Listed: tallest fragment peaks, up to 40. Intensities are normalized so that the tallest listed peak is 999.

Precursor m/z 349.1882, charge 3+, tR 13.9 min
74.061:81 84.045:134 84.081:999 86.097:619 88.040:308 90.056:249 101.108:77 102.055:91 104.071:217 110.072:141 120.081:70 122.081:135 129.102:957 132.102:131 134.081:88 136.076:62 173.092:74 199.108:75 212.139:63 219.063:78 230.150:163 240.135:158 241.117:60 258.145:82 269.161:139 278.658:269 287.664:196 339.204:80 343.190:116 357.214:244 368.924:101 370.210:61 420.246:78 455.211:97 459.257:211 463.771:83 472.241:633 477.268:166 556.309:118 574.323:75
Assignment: KEVDPGTKTA (prob. 0.99)
Elemental formula: C44H76N12O17
Precursor error: -2.3 ppm
Explained intensity: 60%
Bonds covered: 6 of 9
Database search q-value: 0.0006
Source protein: LIM domain-containing protein 2 (LIMD2, Q9BT23)
Residues: 118-127
Taxon: Homo sapiens
Measured neutral mass: 1044.543 Da
Residues the ladder does not order: K1-E2, T7-T9
Marked peaks:
74.061 81 Imm-T
84.045 134 Imm-E-H2O
84.081 999 Imm-K-NH3
86.097 619 unassigned
88.040 308 Imm-D
90.056 249 y1
101.108 77 a1
102.055 91 Imm-E
104.071 217 unassigned
110.072 141 unassigned
120.081 70 unassigned
122.081 135 unassigned
129.102 957 unassigned
132.102 131 unassigned
134.081 88 unassigned
136.076 62 unassigned
173.092 74 y2-H2O
199.108 75 unassigned
212.139 63 unassigned
219.063 78 unassigned
230.150 163 a2
240.135 158 b2-H2O
241.117 60 b2-NH3
258.145 82 b2
269.161 139 unassigned
278.658 269 y6-H2O++
287.664 196 y6++
339.204 80 b3-H2O
343.190 116 unassigned
357.214 244 b3
368.924 101 unassigned
370.210 61 unassigned
420.246 78 y4
455.211 97 b4-NH3
459.257 211 y5-H2O
463.771 83 unassigned
472.241 633 b4
477.268 166 y5
556.309 118 y6-H2O
574.323 75 y6

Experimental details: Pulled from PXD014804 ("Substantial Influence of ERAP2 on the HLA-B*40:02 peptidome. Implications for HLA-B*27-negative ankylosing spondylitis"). The sample was taken from Homo sapiens. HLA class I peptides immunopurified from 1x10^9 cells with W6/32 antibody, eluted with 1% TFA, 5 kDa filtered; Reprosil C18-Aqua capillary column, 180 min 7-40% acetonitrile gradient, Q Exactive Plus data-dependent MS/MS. Sample details: strain: HMy2.C1R transfected with HLA-B*40:02; material: B lymphoblastoid cells; extract: HLA class I-bound peptides (W6/32 immunoaffinity, acid elution). The analysis was done without digesting the sample with a protease. Precursors were fragmented using HCD.